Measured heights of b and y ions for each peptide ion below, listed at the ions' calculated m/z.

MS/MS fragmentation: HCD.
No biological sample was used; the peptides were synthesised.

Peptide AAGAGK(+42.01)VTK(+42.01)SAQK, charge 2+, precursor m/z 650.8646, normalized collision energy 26
143.081 [7] b2
147.113 [11] y1
200.103 [27] b3
271.140 [22] b4
275.171 [8] y2
299.171 [6] b7(2+)
328.162 [8] b5
346.208 [10] y3
433.241 [27] y4
487.287 [3] y8(2+)
498.267 [37] b6
515.798 [14] y9(2+)
551.317 [11] y10(2+)
579.828 [37] y11(2+)
597.336 [23] b7
603.346 [23] y5
615.346 [15] y12(2+)
698.383 [7] b8
704.394 [98] y6
803.462 [100] y7
868.489 [9] b9
955.521 [2] b10
973.568 [19] y8
1030.589 [72] y9
1101.626 [6] y10
1154.616 [7] b12
1158.648 [13] y11

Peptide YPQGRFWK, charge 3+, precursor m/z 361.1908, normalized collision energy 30
147.113 [28] y1
261.123 [3] b2
333.192 [9] y2
347.195 [11] y5(2+)
411.224 [23] y6(2+)
459.751 [100] y7(2+)
480.261 [4] y3
636.362 [1] y4
693.383 [68] y5
821.442 [70] y6

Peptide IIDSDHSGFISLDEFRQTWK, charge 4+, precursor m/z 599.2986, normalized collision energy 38
147.113 [100] y1
227.175 [39] b2
333.192 [53] y2
433.238 [37] y6(2+)
434.240 [19] y3
497.759 [33] y7(2+)
555.272 [14] y8(2+)
562.298 [11] y4
611.632 [11] b16(3+)
611.814 [9] y9(2+)
617.644 [19] y15(3+)
655.330 [35] y10(2+)
684.997 [5] y17(3+)
711.872 [21] y11(2+)
723.340 [19] y18(3+)
761.034 [4] y19(3+)
785.407 [5] y12(2+)
813.917 [25] y13(2+)
825.374 [4] b8
857.433 [44] y14(2+)
865.468 [53] y6
916.944 [5] b16(2+)
972.442 [19] b9
994.510 [58] y7
1109.537 [91] y8
1222.621 [40] y9
1309.654 [75] y10
1422.738 [11] y11

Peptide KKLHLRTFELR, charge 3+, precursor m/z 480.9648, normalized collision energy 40
129.102 [85] b2(2+)
175.119 [65] y1
257.197 [3] b2
288.203 [100] y2
370.281 [2] b3
411.235 [5] y6(2+)
417.246 [5] y3
467.777 [17] y7(2+)
536.307 [43] y8(2+)
564.314 [8] y4
577.346 [2] b9(2+)
592.849 [92] y9(2+)
656.896 [90] y10(2+)
665.362 [19] y5

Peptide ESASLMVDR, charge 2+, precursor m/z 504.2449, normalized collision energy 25
175.119 [7] y1
217.082 [8] b2
288.119 [3] b3
290.146 [19] y2
317.173 [4] y5(2+)
360.689 [4] y6(2+)
375.151 [2] b4
389.214 [43] y3
396.208 [3] y7(2+)
488.235 [1] b5
520.255 [100] y4
633.339 [34] y5
720.371 [31] y6
791.408 [21] y7
878.440 [3] y8

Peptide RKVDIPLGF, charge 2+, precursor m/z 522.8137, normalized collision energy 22
166.086 [11] y1
223.108 [25] y2
306.695 [1] b5(2+)
336.192 [3] y3
355.221 [36] b6(2+)
411.763 [100] b7(2+)
433.245 [58] y4
440.274 [55] b8(2+)
499.299 [20] b4
546.329 [15] y5
612.383 [68] b5
709.436 [7] b6
822.520 [31] b7
879.541 [10] b8

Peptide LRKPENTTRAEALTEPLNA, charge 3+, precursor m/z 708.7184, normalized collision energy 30
204.098 [18] y2
317.182 [1] y3
414.235 [15] y4
648.855 [2] b11(2+)
684.373 [3] b12(2+)
740.915 [10] b13(2+)
791.439 [8] b14(2+)
855.960 [100] b15(2+)
904.487 [3] b16(2+)
961.029 [29] b17(2+)

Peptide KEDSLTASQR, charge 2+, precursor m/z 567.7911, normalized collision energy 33
175.119 [14] y1
258.145 [9] b2
303.178 [8] y2
373.172 [22] b3
390.210 [11] y3
461.247 [19] y4
562.294 [61] y5
573.288 [9] b5
675.378 [22] y6
762.410 [48] y7
877.437 [100] y8
1006.480 [98] y9

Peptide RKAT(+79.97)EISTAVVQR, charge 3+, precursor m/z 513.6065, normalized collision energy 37
175.119 [30] y1
303.178 [15] y2
356.240 [9] b3
402.246 [44] y3
501.314 [57] y4
572.352 [66] y5
666.297 [5] b5
673.399 [54] y6
760.431 [100] y7
873.515 [6] y8